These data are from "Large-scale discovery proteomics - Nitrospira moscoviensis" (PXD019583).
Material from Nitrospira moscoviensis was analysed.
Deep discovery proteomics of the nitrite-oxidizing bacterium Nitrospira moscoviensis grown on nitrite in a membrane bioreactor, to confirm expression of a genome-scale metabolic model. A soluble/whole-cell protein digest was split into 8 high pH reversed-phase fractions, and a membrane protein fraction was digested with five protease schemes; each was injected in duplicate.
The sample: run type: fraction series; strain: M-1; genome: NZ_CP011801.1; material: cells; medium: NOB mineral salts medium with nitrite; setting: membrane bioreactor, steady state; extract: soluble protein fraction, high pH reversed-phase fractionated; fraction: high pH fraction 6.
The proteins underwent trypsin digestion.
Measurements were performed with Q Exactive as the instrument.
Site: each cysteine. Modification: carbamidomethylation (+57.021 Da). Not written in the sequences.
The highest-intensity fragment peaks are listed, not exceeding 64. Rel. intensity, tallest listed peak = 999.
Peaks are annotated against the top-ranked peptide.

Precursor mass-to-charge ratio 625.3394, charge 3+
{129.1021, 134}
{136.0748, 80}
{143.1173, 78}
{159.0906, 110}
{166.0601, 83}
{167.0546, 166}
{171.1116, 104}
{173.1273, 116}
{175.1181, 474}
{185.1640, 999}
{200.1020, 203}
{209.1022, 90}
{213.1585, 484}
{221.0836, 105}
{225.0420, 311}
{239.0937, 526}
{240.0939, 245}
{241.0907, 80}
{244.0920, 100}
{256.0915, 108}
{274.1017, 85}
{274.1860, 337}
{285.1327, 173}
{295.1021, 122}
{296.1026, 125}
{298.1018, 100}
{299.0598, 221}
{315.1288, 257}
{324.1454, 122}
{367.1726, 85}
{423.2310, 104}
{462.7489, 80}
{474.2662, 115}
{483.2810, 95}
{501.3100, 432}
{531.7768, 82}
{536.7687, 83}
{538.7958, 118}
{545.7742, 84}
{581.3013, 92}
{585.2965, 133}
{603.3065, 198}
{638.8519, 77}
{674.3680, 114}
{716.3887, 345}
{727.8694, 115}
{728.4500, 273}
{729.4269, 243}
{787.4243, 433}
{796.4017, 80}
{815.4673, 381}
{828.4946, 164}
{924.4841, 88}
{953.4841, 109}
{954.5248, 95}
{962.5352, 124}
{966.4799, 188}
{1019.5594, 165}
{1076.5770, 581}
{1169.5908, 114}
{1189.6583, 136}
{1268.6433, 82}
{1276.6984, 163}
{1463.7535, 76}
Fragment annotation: 175.1181 (y1); 185.1640 (a2); 213.1585 (b2); 256.0915 (internal-DAS-18); 274.1017 (internal-DAS); 315.1288 (internal-AQD); 501.3100 (y4); 538.7958 (y11(2+)); 638.8519 (y13(2+)); 674.3680 (y14(2+)); 815.4673 (y8); 962.5352 (y9); 1019.5594 (y10); 1076.5770 (y11); 1189.6583 (y12); 1276.6984 (y13)
Shortlist:
* IVAQDASLGGFSGGLPTKR, 0.99
Modifications: none | Calculated monoisotopic mass: 1873.0058 Da | Precursor mass error: -5.0 ppm | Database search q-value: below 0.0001 | Species: Nitrospira moscoviensis | Neutral mass: 1872.996 Da | Residues the ladder does not order: I1-V2, A3-D5, S12-L15, P16-K18
Probable co-eluting peptide: ATIHWVSASHAIEAEVR [z=3] - 274.1860 (y2); 423.2310 (b4); 474.2662 (y4); 603.3065 (y5); 716.3887 (y6); 787.4243 (y7); 924.4841 (y8); 953.4841 (b9); 1169.5908 (y11)